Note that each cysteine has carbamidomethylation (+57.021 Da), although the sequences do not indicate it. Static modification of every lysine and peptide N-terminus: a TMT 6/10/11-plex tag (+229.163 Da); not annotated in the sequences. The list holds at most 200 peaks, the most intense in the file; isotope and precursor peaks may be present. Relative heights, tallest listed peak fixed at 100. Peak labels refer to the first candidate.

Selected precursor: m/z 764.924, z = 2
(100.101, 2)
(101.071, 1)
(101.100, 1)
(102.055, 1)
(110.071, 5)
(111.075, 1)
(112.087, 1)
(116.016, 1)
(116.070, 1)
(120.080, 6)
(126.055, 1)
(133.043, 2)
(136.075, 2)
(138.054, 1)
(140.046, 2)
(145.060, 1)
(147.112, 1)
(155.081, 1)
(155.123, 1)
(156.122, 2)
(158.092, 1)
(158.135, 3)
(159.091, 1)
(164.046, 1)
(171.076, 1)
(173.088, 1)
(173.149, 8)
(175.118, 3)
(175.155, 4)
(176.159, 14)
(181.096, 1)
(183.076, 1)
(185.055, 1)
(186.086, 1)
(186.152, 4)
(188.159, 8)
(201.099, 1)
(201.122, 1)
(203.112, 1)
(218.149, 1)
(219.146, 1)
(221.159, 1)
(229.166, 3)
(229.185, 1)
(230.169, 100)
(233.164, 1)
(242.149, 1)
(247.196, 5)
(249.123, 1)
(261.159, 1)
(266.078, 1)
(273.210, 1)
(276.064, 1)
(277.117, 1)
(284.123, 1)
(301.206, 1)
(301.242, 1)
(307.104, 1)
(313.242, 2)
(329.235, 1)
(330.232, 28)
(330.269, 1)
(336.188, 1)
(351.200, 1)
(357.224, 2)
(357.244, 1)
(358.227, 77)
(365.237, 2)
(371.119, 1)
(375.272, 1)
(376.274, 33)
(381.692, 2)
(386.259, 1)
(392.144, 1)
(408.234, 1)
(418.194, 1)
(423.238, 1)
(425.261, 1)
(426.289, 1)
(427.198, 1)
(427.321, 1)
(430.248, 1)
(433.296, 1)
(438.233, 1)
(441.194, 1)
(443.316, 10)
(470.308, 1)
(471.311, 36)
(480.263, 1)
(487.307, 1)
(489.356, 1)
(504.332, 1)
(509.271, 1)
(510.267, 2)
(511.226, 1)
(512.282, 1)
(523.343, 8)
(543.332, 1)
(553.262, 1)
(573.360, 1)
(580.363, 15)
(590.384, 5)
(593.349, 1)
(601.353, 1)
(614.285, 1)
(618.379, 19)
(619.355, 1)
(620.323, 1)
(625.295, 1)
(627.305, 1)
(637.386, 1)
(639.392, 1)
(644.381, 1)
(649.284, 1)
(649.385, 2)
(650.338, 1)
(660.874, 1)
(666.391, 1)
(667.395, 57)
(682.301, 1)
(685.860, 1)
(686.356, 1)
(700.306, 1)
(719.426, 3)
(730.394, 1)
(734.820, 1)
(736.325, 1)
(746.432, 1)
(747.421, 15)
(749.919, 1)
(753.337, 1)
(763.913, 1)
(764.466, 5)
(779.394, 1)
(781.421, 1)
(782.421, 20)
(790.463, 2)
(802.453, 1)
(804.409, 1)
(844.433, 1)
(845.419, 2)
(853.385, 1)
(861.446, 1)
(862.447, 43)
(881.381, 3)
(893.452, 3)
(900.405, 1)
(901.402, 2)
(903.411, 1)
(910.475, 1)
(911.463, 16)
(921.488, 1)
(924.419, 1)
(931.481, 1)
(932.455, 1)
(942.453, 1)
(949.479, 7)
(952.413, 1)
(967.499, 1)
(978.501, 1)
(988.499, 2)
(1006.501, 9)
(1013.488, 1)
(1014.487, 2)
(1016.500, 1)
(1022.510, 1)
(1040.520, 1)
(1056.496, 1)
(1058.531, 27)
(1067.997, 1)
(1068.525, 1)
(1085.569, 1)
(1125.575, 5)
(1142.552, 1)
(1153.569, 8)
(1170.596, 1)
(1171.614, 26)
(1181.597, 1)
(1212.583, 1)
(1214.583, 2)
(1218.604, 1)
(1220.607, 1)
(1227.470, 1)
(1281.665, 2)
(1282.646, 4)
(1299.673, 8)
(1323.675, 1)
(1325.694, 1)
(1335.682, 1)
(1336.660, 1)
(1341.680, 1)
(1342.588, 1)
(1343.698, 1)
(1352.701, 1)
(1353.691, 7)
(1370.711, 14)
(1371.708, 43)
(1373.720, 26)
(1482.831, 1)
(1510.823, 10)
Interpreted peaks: 376.274: y1 +K, 523.343: y2 +F, 580.363: y3 +G, 667.395: y4 +S, 782.421: y5 +D, 911.463: y6 +E, 1058.531: y7 +F, 1171.614: y8 +L, 358.227: b1 +Q, 471.311: b2 +L, 618.379: b3 +F, 747.421: b4 +E, 862.447: b5 +D, 949.479: b6 +S, 1006.501: b7 +G, 1153.569: b8 +F, 649.385: y4-H2O, 893.452: y6-H2O, 1040.520: y7-H2O, 601.353: b3-NH3, 730.394: b4-NH3, 844.433: b5-H2O, 845.419: b5-NH3, 932.455: b6-NH3, 330.232: a1, 443.316: a2, 590.384: a3, 719.426: a4, 921.488: a6, 978.501: a7, 1125.575: a8, 145.060: internal-SG, 233.164: internal-LF-CO, 249.123: internal-FE-CO, 261.159: internal-LF, 277.117: internal-FE, 392.144: internal-FED, 101.071: immonium Q, 102.055: immonium E, 120.080: immonium F, 230.169: intact tag
Ranked matches:
* QLFEDSGFK (almost certain, 99%)
PTMs: only the fixed ones; Monoisotopic mass: 1527.8339 Da; Bonds covered: 8 of 8; From protein: RRM domain-containing protein (NEMVEDRAFT_v1g246176, A7SMB3); Taxon: Nematostella vectensis; Observed mass: 1527.833 Da; Order taken from the database: none

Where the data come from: The sample material stems from Nematostella vectensis. Recorded for this sample: material: decellularized mesoglea (extracellular matrix). Protease used: trypsin. For these measurements the instrument was Q Exactive.